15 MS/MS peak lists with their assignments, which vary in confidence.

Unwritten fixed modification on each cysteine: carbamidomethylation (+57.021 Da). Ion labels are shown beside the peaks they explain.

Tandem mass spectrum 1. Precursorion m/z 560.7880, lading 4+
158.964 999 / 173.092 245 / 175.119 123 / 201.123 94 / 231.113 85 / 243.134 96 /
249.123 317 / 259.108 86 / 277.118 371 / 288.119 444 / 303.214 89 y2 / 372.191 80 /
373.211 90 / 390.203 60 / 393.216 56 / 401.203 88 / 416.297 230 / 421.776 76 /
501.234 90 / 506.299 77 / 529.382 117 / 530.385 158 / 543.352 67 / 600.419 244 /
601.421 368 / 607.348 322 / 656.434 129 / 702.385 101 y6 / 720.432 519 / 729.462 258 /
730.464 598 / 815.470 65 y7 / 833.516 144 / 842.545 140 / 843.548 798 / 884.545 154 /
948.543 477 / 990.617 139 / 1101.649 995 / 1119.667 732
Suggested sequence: FSGHEAEGPELSALIADVNRK - 60%

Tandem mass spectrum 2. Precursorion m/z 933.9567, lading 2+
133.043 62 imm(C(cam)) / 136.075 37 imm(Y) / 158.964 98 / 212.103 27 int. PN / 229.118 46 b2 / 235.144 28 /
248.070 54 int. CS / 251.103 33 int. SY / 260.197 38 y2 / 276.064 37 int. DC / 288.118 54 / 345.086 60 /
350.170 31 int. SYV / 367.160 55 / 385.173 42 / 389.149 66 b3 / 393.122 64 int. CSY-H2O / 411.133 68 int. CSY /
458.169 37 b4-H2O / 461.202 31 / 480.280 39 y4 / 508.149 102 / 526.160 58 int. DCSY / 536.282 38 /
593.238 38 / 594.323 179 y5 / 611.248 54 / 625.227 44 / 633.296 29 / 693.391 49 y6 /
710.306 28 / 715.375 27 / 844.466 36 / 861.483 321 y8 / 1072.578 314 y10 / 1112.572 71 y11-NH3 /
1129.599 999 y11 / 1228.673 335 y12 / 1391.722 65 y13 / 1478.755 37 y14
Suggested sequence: IDCSYVGPNPAVNGYLK - 99%
Error: +0.4 ppm

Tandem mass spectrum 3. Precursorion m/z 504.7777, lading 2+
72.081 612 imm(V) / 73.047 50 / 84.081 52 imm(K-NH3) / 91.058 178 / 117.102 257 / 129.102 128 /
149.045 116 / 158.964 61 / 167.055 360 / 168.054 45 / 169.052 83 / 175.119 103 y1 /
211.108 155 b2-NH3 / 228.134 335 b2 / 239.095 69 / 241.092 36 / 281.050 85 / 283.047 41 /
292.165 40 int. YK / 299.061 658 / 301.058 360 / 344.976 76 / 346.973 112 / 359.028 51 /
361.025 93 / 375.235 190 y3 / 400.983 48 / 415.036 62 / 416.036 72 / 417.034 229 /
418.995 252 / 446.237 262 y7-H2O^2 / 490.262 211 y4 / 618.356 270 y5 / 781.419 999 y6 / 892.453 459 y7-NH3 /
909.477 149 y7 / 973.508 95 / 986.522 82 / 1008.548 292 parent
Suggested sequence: VQYKDSLR - 99%
Error: +0.8 ppm

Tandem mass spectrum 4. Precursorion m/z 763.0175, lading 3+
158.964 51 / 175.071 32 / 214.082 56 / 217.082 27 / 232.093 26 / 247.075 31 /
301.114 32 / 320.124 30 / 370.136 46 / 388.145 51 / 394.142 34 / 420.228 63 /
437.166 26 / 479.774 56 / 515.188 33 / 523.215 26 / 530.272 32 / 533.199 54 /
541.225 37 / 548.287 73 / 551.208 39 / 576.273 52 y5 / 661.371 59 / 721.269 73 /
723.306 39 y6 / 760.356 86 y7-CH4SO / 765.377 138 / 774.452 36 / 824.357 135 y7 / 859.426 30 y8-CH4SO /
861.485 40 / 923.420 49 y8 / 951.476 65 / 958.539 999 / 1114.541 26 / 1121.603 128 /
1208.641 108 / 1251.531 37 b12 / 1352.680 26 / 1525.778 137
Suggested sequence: TGTGLTPDEYTDIVTM[+15.9949]SQGER - 90%
Error: -0.7 ppm

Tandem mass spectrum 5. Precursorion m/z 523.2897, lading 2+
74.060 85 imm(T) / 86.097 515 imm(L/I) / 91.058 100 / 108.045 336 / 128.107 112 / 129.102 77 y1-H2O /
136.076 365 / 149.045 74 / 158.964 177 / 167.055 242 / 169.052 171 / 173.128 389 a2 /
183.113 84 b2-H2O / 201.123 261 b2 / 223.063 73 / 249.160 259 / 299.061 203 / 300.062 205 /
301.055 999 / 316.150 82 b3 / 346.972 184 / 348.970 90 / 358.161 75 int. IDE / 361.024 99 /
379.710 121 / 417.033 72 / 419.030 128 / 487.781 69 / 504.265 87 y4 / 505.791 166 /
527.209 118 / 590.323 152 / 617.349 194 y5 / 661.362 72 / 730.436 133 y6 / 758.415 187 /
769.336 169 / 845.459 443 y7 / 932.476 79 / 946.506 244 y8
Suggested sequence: VTDIIDELK - 99%
Error: -5.2 ppm

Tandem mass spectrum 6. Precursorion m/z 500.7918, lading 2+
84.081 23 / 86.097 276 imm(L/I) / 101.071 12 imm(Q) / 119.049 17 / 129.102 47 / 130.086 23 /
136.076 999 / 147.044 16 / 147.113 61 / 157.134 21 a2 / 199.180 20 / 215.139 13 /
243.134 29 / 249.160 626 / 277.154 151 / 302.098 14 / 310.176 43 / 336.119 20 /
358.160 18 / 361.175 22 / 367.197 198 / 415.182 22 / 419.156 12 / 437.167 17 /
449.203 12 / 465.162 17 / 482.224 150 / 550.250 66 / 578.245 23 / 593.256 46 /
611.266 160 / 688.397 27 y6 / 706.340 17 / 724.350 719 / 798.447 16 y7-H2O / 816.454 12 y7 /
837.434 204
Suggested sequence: ALQTLELGR - 90%
Error: -2.2 ppm

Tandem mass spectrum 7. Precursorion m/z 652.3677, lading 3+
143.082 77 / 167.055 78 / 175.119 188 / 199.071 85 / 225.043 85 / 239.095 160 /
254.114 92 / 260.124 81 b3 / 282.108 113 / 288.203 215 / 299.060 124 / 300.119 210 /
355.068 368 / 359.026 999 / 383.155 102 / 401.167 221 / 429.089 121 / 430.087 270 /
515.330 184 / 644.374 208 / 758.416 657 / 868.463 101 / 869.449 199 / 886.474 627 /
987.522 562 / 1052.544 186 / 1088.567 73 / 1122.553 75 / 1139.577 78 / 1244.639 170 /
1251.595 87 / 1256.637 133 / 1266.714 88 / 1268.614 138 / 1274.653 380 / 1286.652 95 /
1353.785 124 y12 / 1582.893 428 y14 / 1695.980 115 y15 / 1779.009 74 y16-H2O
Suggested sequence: TGTLTQGRPQVTDVIQLK - 60%

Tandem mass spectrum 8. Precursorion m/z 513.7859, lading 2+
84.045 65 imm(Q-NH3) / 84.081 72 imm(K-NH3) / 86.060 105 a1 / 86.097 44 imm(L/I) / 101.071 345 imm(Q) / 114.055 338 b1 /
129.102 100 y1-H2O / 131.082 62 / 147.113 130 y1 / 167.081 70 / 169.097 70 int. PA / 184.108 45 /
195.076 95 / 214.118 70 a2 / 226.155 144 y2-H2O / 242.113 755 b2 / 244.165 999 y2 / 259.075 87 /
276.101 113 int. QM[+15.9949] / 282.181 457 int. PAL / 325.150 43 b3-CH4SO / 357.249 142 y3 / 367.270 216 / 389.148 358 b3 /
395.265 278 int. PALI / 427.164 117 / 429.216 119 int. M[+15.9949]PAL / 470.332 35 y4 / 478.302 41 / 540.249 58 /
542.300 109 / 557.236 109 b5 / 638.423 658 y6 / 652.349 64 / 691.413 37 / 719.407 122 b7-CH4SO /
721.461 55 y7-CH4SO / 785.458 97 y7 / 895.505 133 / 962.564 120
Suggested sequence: [+42.0106]-AQM[+15.9949]PALIPK - 99%
Error: -0.7 ppm

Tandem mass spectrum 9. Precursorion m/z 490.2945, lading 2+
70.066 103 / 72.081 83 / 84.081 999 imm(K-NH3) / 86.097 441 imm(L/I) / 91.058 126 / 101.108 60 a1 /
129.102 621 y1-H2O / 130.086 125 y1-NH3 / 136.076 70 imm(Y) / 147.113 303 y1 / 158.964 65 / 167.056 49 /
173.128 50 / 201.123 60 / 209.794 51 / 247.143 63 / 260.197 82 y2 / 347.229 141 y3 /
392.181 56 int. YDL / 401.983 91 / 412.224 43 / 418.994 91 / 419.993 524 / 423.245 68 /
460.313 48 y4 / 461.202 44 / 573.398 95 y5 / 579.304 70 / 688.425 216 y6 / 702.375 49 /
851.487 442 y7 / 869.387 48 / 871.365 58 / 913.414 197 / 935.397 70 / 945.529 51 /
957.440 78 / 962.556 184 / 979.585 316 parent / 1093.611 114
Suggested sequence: KYDLLSLK - 99%
Error: -0.5 ppm

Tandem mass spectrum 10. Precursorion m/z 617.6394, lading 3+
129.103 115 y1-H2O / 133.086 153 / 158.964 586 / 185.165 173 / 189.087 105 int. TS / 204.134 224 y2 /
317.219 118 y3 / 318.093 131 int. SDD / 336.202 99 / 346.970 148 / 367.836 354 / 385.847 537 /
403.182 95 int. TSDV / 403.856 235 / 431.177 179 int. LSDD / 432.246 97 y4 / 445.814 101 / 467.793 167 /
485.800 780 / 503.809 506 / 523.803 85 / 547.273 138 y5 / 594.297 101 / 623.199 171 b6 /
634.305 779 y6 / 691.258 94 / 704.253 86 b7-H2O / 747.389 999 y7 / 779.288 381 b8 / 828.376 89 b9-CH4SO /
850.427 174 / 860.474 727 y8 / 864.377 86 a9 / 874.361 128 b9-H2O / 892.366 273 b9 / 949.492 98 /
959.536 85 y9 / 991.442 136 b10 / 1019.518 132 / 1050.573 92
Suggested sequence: M[+15.9949]GDTSDVGLVLLSDDIGK - 99%
Error: -0.8 ppm

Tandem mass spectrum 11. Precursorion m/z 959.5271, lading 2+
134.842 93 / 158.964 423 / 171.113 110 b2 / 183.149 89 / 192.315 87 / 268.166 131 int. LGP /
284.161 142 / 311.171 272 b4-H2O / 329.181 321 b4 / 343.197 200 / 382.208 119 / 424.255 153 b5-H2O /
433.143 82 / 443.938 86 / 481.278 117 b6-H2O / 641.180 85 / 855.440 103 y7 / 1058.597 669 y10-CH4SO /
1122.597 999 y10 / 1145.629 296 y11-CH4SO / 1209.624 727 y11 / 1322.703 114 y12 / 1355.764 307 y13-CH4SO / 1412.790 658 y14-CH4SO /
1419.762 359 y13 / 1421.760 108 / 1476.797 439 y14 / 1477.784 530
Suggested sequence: AVGTLGPISPAVVM[+15.9949]YTVAR - 90%
Error: +0.1 ppm

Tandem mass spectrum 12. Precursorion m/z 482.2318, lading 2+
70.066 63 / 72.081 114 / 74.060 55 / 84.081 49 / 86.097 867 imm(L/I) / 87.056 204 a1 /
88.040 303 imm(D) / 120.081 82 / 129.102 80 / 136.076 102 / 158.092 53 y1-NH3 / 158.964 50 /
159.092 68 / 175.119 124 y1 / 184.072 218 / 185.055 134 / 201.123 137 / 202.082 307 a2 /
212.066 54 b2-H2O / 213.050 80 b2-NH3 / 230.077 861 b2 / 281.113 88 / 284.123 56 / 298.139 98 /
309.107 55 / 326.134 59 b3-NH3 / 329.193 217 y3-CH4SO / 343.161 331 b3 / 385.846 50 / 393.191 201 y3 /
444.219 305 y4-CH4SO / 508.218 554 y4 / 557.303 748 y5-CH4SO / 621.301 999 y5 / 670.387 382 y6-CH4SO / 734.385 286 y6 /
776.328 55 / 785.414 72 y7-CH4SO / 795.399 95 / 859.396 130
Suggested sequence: NDILDM[+15.9949]AR - 99%
Error: -0.1 ppm

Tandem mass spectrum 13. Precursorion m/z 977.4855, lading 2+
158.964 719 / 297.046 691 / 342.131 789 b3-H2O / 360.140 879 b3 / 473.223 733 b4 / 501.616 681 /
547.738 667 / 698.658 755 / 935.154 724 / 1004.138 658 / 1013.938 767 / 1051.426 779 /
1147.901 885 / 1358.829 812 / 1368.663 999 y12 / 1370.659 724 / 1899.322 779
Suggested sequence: ETELISQIDSAYQESLK - 60%

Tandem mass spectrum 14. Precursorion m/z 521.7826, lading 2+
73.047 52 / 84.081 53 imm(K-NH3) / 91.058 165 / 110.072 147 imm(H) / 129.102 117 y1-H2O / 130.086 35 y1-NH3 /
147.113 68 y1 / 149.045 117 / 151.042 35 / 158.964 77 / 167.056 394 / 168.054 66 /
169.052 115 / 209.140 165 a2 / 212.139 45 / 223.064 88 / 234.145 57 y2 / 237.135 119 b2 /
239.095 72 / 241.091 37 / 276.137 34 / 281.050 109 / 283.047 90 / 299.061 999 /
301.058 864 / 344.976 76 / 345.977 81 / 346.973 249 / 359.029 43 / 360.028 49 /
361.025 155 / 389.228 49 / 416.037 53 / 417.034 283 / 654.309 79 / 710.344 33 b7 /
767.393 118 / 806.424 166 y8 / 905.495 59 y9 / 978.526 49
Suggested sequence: HVSTVEGVSK - 90%
Error: +5.0 ppm

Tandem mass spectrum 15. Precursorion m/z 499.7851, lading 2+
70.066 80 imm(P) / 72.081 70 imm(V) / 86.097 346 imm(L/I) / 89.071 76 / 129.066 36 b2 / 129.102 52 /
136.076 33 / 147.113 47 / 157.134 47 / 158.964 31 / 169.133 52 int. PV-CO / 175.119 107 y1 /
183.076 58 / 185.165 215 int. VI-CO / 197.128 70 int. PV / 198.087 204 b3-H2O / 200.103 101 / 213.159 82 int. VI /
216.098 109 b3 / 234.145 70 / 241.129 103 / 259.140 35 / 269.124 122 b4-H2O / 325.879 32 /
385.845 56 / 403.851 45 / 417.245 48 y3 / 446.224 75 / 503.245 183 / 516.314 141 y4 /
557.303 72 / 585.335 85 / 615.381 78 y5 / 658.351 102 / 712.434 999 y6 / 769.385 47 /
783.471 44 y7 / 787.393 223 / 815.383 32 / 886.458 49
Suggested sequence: AGSAPVVIER - 99%
Error: +0.0 ppm

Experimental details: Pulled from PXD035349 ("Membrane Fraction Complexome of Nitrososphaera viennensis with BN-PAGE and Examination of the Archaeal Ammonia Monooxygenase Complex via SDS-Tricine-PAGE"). The sample comes from Nitrososphaera viennensis EN76. Protein cleavage by trypsin. Mass spectrometer used: Q Exactive HF. These are deconvoluted peaks, so an ion of higher charge, the precursor included, can appear at its 1+ m/z.